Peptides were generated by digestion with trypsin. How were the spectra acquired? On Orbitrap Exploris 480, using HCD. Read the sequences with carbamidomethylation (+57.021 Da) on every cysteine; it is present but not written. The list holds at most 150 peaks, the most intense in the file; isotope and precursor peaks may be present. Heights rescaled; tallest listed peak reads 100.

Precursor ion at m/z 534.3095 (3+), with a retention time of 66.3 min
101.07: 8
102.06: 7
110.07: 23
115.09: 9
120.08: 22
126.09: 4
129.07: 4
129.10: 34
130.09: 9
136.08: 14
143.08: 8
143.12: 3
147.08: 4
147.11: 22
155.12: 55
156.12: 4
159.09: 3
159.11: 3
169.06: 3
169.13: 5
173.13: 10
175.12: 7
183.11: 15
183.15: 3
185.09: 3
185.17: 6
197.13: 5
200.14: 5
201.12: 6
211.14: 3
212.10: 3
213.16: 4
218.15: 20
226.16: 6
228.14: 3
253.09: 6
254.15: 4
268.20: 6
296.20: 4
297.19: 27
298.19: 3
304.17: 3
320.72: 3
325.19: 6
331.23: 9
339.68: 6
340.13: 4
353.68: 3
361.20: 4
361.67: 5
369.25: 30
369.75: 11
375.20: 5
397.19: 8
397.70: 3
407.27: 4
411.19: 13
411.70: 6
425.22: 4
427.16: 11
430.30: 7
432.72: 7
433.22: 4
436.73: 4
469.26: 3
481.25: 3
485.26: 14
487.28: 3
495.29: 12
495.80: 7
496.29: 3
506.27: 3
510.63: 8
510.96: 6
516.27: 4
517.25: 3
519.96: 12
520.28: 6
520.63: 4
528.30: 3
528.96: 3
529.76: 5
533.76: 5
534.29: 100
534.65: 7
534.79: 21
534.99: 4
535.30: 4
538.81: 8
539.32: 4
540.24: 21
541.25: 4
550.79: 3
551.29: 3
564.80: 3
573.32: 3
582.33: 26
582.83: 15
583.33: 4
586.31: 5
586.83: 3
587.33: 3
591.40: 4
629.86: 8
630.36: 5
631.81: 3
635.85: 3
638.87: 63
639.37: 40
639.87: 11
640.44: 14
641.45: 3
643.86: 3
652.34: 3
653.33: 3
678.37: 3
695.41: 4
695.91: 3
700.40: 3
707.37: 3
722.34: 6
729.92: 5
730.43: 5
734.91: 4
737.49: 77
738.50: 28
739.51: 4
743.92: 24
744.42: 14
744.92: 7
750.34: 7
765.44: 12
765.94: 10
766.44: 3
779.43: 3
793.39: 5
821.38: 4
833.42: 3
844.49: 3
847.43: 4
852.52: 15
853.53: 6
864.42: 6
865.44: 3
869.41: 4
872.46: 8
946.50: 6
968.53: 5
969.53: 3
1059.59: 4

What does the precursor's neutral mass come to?
Neutral mass: 1599.907 Da; formula: (m/z − 1.00728) × 3.

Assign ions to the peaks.
| m/z | ion |
|---|---|
| 147.11 | y1 |
| 218.15 | y2 |
| 331.23 | y3 |
| 430.30 | y4 |
| 640.44 | y6 |
| 320.72 | y6^2 |
| 737.49 | y7 |
| 369.25 | y7^2 |
| 852.52 | y8 |
| 495.29 | y9^2 |
| 538.81 | y10^2 |
| 582.33 | y11^2 |
| 638.87 | y12^2 |
| 695.41 | y13^2 |
| 729.92 | y14^2 |
| 765.44 | y15^2 |
| 510.63 | y15^3 |
| 143.08 | b2 |
| 212.10 | b3 |
| 325.19 | b4 |
| 375.20 | b8^2 |
| 864.42 | b9 |
| 432.72 | b9^2 |
| 481.25 | b10^2 |
| 529.76 | b11^2 |
| 586.31 | b12^2 |
| 635.85 | b13^2 |
| 129.10 | y1-H2O |
| 130.09 | y1-NH3 |
| 200.14 | y2-H2O |
| 201.12 | y2-NH3 |
| 1059.59 | y10-NH3 |
| 573.32 | y11-H2O^2 |
| 629.86 | y12-H2O^2 |
| 115.09 | a2 |
| 297.19 | a4 |
| 528.30 | prec-H2O^3 |
| 155.12 | internal S[-18.0106]I-CO |
| 183.11 | internal S[-18.0106]I |
| 183.15 | internal PI-CO |
| 185.17 | internal IV-CO |
| 211.14 | internal PI |
| 213.16 | internal IV |
| 253.09 | internal HD |
| 254.15 | internal AS[-18.0106]I |
| 296.20 | internal S[-18.0106]IL |
| 340.13 | internal SHD |
| 407.27 | internal PPIV |
| 425.22 | internal LSSH |
| 427.16 | internal SSHD |
| 110.07 | Imm-H |
| 156.12 | internal S[-18.0106]I-CO+i |
| 298.19 | a4+i |
| 369.75 | y7^2+i |
| 433.22 | b9^2+i |
| 495.80 | y9^2+i |
| 510.96 | y15^3+i |
| 582.83 | y11^2+i |
| 583.33 | y11^2+2i |
| 630.36 | y12-H2O^2+i |
| 639.37 | y12^2+i |
| 639.87 | y12^2+2i |
| 641.45 | y6+i |
| 695.91 | y13^2+i |
| 730.43 | y14^2+i |
| 738.50 | y7+i |
| 739.51 | y7+2i |
| 853.53 | y8+i |

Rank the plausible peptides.
AAS[-18.0106]ILSSHDPPIVLAK - 0.90